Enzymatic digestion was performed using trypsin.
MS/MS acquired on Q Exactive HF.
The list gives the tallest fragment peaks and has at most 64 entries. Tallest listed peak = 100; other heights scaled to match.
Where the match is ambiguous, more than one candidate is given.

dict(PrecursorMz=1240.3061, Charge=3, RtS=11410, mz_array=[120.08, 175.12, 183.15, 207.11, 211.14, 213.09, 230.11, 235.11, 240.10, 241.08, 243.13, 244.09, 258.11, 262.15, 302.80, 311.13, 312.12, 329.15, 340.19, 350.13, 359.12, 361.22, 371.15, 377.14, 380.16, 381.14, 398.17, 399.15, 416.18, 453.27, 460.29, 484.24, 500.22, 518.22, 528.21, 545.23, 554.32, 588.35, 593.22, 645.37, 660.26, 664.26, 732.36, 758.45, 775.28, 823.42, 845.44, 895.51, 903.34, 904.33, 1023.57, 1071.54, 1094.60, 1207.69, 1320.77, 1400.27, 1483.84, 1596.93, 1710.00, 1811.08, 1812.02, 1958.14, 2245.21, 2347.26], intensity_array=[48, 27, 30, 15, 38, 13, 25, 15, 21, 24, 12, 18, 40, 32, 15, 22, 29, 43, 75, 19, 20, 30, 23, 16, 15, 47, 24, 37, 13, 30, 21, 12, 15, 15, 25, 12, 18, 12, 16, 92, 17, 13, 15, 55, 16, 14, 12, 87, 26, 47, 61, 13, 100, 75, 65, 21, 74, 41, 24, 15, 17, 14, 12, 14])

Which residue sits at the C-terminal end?
Arginine, R.

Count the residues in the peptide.
Length: 33 residues.

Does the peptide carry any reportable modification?
No, none to report.

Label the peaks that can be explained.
{"120.08": "imm(F)", "175.12": "y(1)", "183.15": "int. PL-CO", "207.11": "int. SF-CO", "211.14": "int. PL", "230.11": "a(2)", "235.11": "int. SF", "240.10": "b(2)-H2O", "241.08": "b(2)-NH3", "243.13": "int. LE", "244.09": "int. NE", "258.11": "b(2)", "262.15": "y(2)", "311.13": "b(3)-H2O", "312.12": "b(3)-NH3", "329.15": "b(3)", "340.19": "int. EPL", "350.13": "int. SFD", "359.12": "int. DNE", "361.22": "y(3)", "377.14": "int. FDN", "398.17": "b(4)-H2O", "399.15": "b(4)-NH3", "416.18": "b(4)", "453.27": "int. PLEL", "460.29": "y(4)", "545.23": "b(5)-H2O", "554.32": "int. PLELT", "588.35": "y(5)", "645.37": "y(6)", "660.26": "b(6)-H2O", "758.45": "y(7)", "775.28": "b(7)-NH3", "895.51": "y(8)", "903.34": "b(8)-H2O", "904.33": "b(8)-NH3", "1023.57": "y(9)", "1094.60": "y(10)", "1207.69": "y(11)", "1320.77": "y(12)", "1483.84": "y(13)", "1596.93": "y(14)", "1710.00": "y(15)", "1958.14": "y(17)"}

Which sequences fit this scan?
QEASFDNEPLELTGTEFTLLYLLAQHLGQVVSR (99%)

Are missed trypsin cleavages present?
No missed sites.

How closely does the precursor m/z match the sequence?
Referenced to the computed m/z of 1240.3036, the error is +2.0 ppm.

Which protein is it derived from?
Transcriptional regulatory protein CpxR (cpxR, B4F155, Proteus mirabilis), residues 146 to 178.

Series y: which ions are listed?
y1, y2, y3, y4, y5, y6, y7, y8, y9, y10, y11, y12, y13, y14, y15 and y17.